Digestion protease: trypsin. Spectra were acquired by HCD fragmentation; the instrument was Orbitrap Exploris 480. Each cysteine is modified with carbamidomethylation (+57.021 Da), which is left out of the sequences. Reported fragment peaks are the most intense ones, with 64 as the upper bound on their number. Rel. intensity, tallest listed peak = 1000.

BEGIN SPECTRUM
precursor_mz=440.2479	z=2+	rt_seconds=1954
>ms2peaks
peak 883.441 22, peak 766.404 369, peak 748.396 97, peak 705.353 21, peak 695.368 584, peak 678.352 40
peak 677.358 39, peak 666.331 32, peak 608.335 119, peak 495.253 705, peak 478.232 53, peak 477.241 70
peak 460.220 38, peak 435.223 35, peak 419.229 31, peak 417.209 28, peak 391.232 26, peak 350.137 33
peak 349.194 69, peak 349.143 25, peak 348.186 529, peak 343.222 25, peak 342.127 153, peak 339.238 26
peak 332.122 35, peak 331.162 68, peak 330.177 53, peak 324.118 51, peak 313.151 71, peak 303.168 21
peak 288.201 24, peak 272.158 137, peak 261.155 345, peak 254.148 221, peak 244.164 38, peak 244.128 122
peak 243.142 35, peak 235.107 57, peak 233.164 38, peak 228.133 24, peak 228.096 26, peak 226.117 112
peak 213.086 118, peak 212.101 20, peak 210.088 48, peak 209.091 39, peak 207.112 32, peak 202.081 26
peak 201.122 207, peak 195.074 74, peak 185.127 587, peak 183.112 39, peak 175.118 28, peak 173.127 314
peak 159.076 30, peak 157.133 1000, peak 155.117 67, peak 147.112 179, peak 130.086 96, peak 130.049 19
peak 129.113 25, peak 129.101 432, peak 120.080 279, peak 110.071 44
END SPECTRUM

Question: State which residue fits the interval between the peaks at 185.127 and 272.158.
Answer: The interval measures 87.031 and matches serine (S), residue mass 87.032.

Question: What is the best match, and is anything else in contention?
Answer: LASIFSNK [confident]

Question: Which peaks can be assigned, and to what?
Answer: Imm-F 120.08; y1-H2O 129.10; y1-NH3 130.09; y1 147.11; a2 157.13; int. AS 159.08; int. SI-CO 173.13; int. SI-H2O 183.11; b2 185.13; int. SI 201.12; int. SN 202.08; int. FS-CO 207.11; int. FS 235.11; y2-H2O 243.14; y2-NH3 244.13; a3 244.16; b3-H2O 254.15; y2 261.16; b3 272.16; y3-H2O 330.18; y3-NH3 331.16; y3 348.19; int. ASIF 419.23; int. SIFS 435.22; y4-H2O 477.24; y4 495.25; y5 608.34; y6-H2O 677.36; y6 695.37; y7-H2O 748.40; y7 766.40

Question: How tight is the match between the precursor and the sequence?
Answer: The error is -5.6 ppm relative to the theoretical m/z of 440.2504.

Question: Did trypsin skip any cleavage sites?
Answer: No.

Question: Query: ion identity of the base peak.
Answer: The annotation at m/z 157.133 is a2, which stands for the first 2 residues (LA), charge 1+, minus CO.